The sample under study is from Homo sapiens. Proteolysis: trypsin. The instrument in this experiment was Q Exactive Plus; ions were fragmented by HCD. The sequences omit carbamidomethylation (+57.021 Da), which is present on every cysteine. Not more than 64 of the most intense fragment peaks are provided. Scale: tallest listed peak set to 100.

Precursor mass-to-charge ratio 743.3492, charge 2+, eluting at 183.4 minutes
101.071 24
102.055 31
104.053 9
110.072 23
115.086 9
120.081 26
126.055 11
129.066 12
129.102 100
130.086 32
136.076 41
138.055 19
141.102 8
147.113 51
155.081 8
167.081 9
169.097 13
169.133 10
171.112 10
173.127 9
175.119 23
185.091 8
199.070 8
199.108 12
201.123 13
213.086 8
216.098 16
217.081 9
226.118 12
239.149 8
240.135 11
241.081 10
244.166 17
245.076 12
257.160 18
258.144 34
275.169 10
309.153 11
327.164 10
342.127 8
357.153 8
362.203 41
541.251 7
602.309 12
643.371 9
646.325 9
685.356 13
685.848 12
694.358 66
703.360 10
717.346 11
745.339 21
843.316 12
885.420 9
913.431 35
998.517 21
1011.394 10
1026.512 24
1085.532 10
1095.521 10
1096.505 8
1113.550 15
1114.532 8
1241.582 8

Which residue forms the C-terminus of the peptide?
K (lysine).

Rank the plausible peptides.
[Gln->pyro-Glu]-QGS[Phospho]FRGFPALSQK (0.99)

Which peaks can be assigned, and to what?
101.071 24 immonium Q
102.055 31 ?
104.053 9 ?
110.072 23 ?
115.086 9 ?
120.081 26 immonium F
126.055 11 ?
129.066 12 ?
129.102 100 y1-H2O
130.086 32 y1-NH3
136.076 41 ?
138.055 19 ?
141.102 8 ?
147.113 51 y1
155.081 8 ?
167.081 9 ?
169.097 13 ?
169.133 10 ?
171.112 10 ?
173.127 9 ?
175.119 23 ?
185.091 8 ?
199.070 8 ?
199.108 12 ?
201.123 13 ?
213.086 8 ?
216.098 16 ?
217.081 9 ?
226.118 12 ?
239.149 8 ?
240.135 11 ?
241.081 10 ?
244.166 17 ?
245.076 12 ?
257.160 18 y2-H2O
258.144 34 y2-NH3
275.169 10 y2
309.153 11 ?
327.164 10 ?
342.127 8 ?
357.153 8 ?
362.203 41 y3
541.251 7 b5-H3PO4
602.309 12 ?
643.371 9 y6
646.325 9 ?
685.356 13 ?
685.848 12 ?
694.358 66 p-H3PO4²⁺
703.360 10 ?
717.346 11 ?
745.339 21 b7-H3PO4
843.316 12 b7
885.420 9 ?
913.431 35 b9-H3PO4
998.517 21 ?
1011.394 10 b9
1026.512 24 b10-H3PO4
1085.532 10 ?
1095.521 10 ?
1096.505 8 ?
1113.550 15 b11-H3PO4
1114.532 8 ?
1241.582 8 b12-H3PO4

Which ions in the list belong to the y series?
y1, y2, y3 and y6.

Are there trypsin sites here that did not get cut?
Number missed: 1, directly after R5.